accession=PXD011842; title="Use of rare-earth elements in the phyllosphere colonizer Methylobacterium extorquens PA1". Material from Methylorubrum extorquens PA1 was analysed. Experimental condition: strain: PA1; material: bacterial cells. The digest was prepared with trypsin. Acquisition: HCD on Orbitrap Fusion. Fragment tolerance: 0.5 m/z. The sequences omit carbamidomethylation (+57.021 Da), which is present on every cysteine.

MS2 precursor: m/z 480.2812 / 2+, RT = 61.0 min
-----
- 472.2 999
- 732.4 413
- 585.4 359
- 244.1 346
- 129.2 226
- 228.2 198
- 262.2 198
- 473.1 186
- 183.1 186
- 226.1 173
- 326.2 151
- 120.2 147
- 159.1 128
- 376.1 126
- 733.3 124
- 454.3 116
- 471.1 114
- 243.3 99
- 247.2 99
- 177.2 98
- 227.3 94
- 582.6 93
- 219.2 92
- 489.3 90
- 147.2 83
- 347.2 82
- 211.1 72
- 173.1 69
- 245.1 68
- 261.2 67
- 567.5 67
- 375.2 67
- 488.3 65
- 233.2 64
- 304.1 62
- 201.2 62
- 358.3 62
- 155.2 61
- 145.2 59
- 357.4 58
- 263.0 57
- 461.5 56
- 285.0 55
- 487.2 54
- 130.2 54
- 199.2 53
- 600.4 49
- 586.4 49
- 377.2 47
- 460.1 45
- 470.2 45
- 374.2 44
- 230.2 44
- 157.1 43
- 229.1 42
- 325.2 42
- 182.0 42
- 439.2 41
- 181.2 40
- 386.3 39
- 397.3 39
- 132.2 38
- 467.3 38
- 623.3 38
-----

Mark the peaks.
Imm-F at 120.2; b2 or y1-H2O at 129.2; y1 at 147.2; b3 at 228.2; y2 at 262.2; a4 at 347.2; y4-H2O at 454.3; y4 at 472.2; y4 iso1 at 473.1; b5 at 488.3; y5 at 585.4; y5 iso1 at 586.4; y6 at 732.4; y6 iso1 at 733.3

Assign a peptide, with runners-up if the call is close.
1. AGVFLPLDK: 99%

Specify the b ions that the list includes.
b3 and b5.